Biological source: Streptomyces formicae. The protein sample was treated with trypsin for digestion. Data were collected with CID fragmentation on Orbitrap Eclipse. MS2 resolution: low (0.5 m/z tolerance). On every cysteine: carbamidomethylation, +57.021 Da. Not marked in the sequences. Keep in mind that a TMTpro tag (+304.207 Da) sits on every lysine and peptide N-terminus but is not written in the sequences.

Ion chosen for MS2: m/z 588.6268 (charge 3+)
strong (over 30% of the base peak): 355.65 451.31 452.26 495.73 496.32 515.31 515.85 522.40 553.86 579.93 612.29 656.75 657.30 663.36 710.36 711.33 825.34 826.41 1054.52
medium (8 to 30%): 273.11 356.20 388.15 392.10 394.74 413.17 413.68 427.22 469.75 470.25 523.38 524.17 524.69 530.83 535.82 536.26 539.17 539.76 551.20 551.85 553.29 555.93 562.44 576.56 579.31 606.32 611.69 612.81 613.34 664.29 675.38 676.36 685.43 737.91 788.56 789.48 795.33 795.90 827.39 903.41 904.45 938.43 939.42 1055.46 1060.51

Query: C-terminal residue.
R, arginine.

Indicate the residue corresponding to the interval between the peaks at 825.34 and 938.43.
A residue mass of 113.08, that of leucine or isoleucine (L/I), matches the observed gap of 113.09.

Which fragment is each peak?
427.22  y(3)
710.36  y(5)
355.65  y(5)++
825.34  y(6)
413.17  y(6)++
938.43  y(7)
469.75  y(7)++
551.20  y(8)++
663.36  b(4)
826.41  b(5)
939.42  b(6)
1054.52  b(7)
576.56  b(8)++
737.91  b(10)++
795.33  b(11)++
273.11  y(2)-NH3
664.29  b(4) 13C
711.33  y(5) 13C
827.39  b(5) 13C
1055.46  b(7) 13C

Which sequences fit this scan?
1) ETGAYLDPWHDR	99%

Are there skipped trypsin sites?
No missed cleavages.